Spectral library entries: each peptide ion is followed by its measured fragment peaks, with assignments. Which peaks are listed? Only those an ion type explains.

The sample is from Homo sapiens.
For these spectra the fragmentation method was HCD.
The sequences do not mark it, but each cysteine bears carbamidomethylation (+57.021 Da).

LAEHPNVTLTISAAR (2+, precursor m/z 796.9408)
mz 110.072 intensity 27 H immonium
mz 175.119 intensity 14 y1
mz 187.145 intensity 5 int. TL-CO
mz 201.123 intensity 3 int. VT
mz 212.103 intensity 5 int. PN
mz 215.140 intensity 3 int. TL
mz 235.120 intensity 3 int. HP
mz 239.115 intensity 3 int. EH-CO
mz 246.157 intensity 3 y2
mz 249.099 intensity 6 int. EH-H2O
mz 267.109 intensity 18 int. EH
mz 338.147 intensity 10 int. AEH
mz 404.225 intensity 15 y4
mz 423.234 intensity 23 a4
mz 451.229 intensity 28 b4
mz 517.310 intensity 9 y5
mz 571.834 intensity 6 y11²⁺
mz 618.358 intensity 20 y6
mz 631.356 intensity 13 y12-H2O²⁺
mz 640.357 intensity 15 y12²⁺
mz 704.881 intensity 4 y13²⁺
mz 731.447 intensity 9 y7
mz 740.390 intensity 16 y14²⁺
mz 787.946 intensity 2 precursor-H2O²⁺
mz 788.441 intensity 5 precursor-NH3²⁺
mz 832.501 intensity 13 y8
mz 931.568 intensity 5 y9
mz 1045.617 intensity 10 y10
mz 1142.651 intensity 100 y11
Confidence: almost certain

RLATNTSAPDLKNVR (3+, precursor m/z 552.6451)
mz 175.119 intensity 19 y1
mz 185.092 intensity 7 int. PD-CO
mz 201.123 intensity 23 int. DL-CO
mz 213.087 intensity 25 int. PD
mz 229.118 intensity 14 int. DL
mz 315.209 intensity 28 y5²⁺
mz 320.181 intensity 8 b6-H2O²⁺
mz 329.189 intensity 12 b6²⁺
mz 363.697 intensity 12 b7-H2O²⁺
mz 388.229 intensity 16 y3
mz 421.247 intensity 79 y7²⁺
mz 442.276 intensity 10 b4
mz 456.765 intensity 12 y8²⁺
mz 516.325 intensity 23 y4
mz 546.635 intensity 7 precursor-H2O³⁺
mz 556.320 intensity 25 b5
mz 629.408 intensity 39 y5
mz 639.357 intensity 9 b6-H2O
mz 657.369 intensity 18 b6
mz 726.392 intensity 22 b7-H2O
mz 787.443 intensity 31 a8
mz 815.436 intensity 36 b8
mz 841.488 intensity 100 y7
mz 912.517 intensity 14 y8
mz 999.549 intensity 7 y9
mz 1027.513 intensity 10 b10
Confidence: almost certain

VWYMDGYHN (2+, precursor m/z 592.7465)
mz 110.072 intensity 25 H immonium
mz 133.061 intensity 3 y1
mz 136.076 intensity 16 Y immonium
mz 159.092 intensity 22 W immonium
mz 252.109 intensity 8 y2-H2O
mz 253.093 intensity 6 y2-NH3
mz 258.160 intensity 56 a2
mz 270.120 intensity 55 y2
mz 286.155 intensity 52 b2
mz 358.151 intensity 8 int. GYH
mz 433.186 intensity 3 y3
mz 449.220 intensity 2 b3
mz 473.177 intensity 10 y4-NH3
mz 490.204 intensity 23 y4
mz 534.700 intensity 7 y8-NH3²⁺
mz 605.230 intensity 26 y5
mz 736.274 intensity 35 y6
mz 881.331 intensity 9 y7-H2O
mz 882.316 intensity 8 y7-NH3
mz 899.336 intensity 100 y7
mz 1085.412 intensity 8 y8
Confidence: almost certain